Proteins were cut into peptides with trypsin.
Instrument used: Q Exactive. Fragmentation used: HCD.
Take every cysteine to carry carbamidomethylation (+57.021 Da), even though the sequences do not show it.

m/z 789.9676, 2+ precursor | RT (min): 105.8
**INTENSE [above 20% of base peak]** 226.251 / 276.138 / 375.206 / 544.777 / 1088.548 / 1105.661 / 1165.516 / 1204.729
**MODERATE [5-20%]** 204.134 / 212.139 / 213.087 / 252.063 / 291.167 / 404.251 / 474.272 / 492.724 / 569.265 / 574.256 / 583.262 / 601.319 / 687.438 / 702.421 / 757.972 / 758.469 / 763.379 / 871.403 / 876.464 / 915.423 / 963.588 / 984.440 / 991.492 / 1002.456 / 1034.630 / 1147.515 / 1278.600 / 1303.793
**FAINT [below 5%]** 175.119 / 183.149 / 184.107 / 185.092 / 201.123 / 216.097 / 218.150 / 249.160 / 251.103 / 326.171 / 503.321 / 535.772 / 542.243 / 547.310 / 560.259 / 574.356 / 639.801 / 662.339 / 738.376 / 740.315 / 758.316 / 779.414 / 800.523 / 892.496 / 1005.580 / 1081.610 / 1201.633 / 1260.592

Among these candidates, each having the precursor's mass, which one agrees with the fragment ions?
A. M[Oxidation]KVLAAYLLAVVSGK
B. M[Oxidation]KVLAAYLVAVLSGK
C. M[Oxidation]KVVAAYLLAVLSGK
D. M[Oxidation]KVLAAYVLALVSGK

Option: C; peptide: M[Oxidation]KVVAAYLLAVLSGK. In terms of matched b and y ions, the counts are 6 for A, 10 for B, 18 for C and 11 for D.

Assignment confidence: secure, 99%
Identified fragments: 204.134 [y2], 212.139 [b2-CH4SO], 276.138 [b2], 291.167 [y3], 375.206 [b3], 404.251 [y4], 474.272 [b4], 503.321 [y5], 574.356 [y6], 687.438 [y7], 757.972 [p-CH4SO^2], 758.469 [p-CH4SO^2 iso1], 779.414 [b7], 800.523 [y8], 892.496 [b8], 963.588 [y9], 1005.580 [b9], 1034.630 [y10], 1105.661 [y11], 1204.729 [y12], 1303.793 [y13]